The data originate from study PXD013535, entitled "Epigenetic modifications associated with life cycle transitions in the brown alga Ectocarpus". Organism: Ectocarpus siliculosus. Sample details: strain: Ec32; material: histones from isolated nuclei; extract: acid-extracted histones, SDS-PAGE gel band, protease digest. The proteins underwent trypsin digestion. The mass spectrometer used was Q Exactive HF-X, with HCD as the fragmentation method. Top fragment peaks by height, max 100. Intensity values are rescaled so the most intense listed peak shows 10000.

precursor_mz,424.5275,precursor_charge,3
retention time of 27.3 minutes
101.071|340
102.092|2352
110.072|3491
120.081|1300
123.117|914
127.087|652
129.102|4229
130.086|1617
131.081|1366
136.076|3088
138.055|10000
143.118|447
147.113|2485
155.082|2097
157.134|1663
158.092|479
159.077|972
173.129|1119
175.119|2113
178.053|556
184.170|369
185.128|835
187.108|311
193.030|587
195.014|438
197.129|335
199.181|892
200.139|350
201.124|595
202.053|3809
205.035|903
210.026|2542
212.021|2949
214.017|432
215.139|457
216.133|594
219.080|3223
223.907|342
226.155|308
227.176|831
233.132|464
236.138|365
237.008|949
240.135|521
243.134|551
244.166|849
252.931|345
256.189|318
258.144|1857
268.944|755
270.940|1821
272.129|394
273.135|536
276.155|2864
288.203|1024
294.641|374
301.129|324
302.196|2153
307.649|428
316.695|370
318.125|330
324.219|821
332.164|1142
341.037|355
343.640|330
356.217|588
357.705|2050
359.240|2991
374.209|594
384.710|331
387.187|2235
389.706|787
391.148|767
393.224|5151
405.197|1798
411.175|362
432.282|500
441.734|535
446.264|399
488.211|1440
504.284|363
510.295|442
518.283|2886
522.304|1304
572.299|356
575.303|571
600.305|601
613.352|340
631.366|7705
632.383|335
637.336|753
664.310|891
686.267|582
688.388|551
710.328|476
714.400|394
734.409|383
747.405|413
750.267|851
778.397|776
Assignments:
mz,ion
175.119,y1 +R
288.203,y2 +L
359.240,y3 +A
522.304,y4 +Y
637.336,y5 +D
488.211,b4
318.125,b5++ +M[Oxidation]
750.267,b6 +D
158.092,y1-NH3
136.076,Y immonium
Suggested sequence: TRDDM[Oxidation]DYALR
How sure: very likely, 90%
PTMs: oxidation on M5; Theoretical neutral mass: 1270.5612 Da; Precursor error: -0.4 ppm; Share of listed intensity explained: 12%; Bonds covered: 6 of 9; From protein: RRM domain-containing protein (Esi_0000_0324, D8LB97); Location: 160-169; Organism: Ectocarpus siliculosus
Probable second peptide in the scan: AM[Oxidation]LIEEK (2+, m/z 425.22): y1 147.113, b2 219.080, y2 276.155, b3 332.164, y3 405.197, y4 518.283, y5 631.366, y6 778.397